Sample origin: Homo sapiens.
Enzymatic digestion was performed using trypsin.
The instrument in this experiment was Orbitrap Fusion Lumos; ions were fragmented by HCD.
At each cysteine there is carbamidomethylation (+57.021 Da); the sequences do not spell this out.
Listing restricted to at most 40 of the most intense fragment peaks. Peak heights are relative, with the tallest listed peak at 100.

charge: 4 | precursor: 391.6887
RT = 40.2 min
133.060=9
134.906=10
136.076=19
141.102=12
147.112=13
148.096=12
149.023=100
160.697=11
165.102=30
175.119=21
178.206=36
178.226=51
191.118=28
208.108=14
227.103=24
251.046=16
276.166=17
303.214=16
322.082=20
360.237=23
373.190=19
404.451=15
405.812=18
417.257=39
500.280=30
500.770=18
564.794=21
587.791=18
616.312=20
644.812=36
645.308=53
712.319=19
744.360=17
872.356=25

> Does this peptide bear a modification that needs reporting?
Yes, it bears a diglycine remnant of ubiquitin on K11.

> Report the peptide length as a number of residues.
Residue count: 12.

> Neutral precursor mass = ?
The value is 1562.726 Da, the product of (m/z − 1.00728) and 4.

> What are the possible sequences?
GAFCEVRPDDK(gg)R
Match confidence: 0.99

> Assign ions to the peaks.
175.119 (y1+), 417.257 (y2+), 500.280 (y7++), 564.794 (y8++), 644.812 (y9++), 645.308 (y9++ 13C), 744.360 (y5+)

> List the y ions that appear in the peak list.
y1, y2, y5, y7, y8 and y9.